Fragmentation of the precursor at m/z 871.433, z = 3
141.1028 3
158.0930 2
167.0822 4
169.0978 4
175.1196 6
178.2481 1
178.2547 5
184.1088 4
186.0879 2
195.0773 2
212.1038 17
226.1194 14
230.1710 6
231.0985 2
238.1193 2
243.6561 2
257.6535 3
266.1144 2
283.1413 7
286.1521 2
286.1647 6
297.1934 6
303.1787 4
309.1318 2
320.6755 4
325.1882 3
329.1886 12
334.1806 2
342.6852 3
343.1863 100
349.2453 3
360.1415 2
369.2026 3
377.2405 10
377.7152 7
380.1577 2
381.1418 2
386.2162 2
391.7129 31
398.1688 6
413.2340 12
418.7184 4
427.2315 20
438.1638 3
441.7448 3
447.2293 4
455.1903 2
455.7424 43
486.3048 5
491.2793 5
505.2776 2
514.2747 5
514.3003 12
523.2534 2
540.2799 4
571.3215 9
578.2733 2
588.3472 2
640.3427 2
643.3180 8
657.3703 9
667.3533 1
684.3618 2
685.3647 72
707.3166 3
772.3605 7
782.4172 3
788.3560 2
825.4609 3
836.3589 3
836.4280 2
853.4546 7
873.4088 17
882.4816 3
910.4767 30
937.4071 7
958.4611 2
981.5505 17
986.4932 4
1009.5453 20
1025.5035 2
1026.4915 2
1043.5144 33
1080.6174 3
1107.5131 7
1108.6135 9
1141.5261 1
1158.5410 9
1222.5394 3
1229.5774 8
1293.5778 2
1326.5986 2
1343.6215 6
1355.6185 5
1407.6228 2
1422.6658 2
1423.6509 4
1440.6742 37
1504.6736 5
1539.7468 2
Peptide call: (tmt)-FHGNPAGVVPNADGLTEEQM(ox)QR
Conf.: confident
Other candidates: none in contention
Modifications: a TMT 6/10/11-plex tag on the N-terminus and oxidation on M20
Theoretical neutral mass: 2611.2652 Da
Intensity explained: 86%
Cleavages seen: 19 of 21
From protein: Phenazine biosynthesis protein PhzF family (Dhaf_2532, B8FUE5)
Location: 17-38
Precursor neutral mass: 2611.277 Da
Matched peaks: 175.1196 -> y1, 303.1787 -> y2, 578.2733 -> y4, 707.3166 -> y5, 836.3589 -> y6, 937.4071 -> y7, 1107.5131 -> y9, 1222.5394 -> y10, 1293.5778 -> y11, 1407.6228 -> y12, 1504.6736 -> y13, 377.2405 -> b1, 514.3003 -> b2, 257.6535 -> b2²⁺, 571.3215 -> b3, 286.1647 -> b3²⁺, 685.3647 -> b4, 343.1863 -> b4²⁺, 782.4172 -> b5, 391.7129 -> b5²⁺, 853.4546 -> b6, 427.2315 -> b6²⁺, 910.4767 -> b7, 455.7424 -> b7²⁺, 1009.5453 -> b8, 505.2776 -> b8²⁺, 1108.6135 -> b9, 158.0930 -> y1-NH3, 286.1521 -> y2-NH3, 386.2162 -> y3-CH4SO, 514.2747 -> y4-CH4SO, 643.3180 -> y5-CH4SO, 772.3605 -> y6-CH4SO, 873.4088 -> y7-CH4SO, 986.4932 -> y8-CH4SO, 1043.5144 -> y9-CH4SO, 1158.5410 -> y10-CH4SO, 1229.5774 -> y11-CH4SO, 1343.6215 -> y12-CH4SO, 1440.6742 -> y13-CH4SO, 1539.7468 -> y14-CH4SO, 667.3533 -> b4-H2O, 334.1806 -> b4-H2O²⁺, 836.4280 -> b6-NH3, 418.7184 -> b6-NH3²⁺, 447.2293 -> b7-NH3²⁺, 349.2453 -> a1, 486.3048 -> a2, 657.3703 -> a4, 825.4609 -> a6, 882.4816 -> a7, 981.5505 -> a8, 1080.6174 -> a9, 141.1028 -> internal-PA-CO, 169.0978 -> internal-PA, 184.1088 -> internal-NP-CO, 186.0879 -> internal-NA, 212.1038 -> internal-NP, 226.1194 -> internal-PAG, 231.0985 -> internal-TE, 283.1413 -> internal-NPA, 309.1318 -> internal-HGN, 325.1882 -> internal-PAGV, 360.1415 -> internal-TEE, 398.1688 -> internal-PNAD, 455.1903 -> internal-PNADG, 230.1710 -> whole tag

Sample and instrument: The sample under study is from Desulfitobacterium hafniense DCB-2. The digesting enzyme was trypsin. Measured on Orbitrap Fusion Lumos (HCD).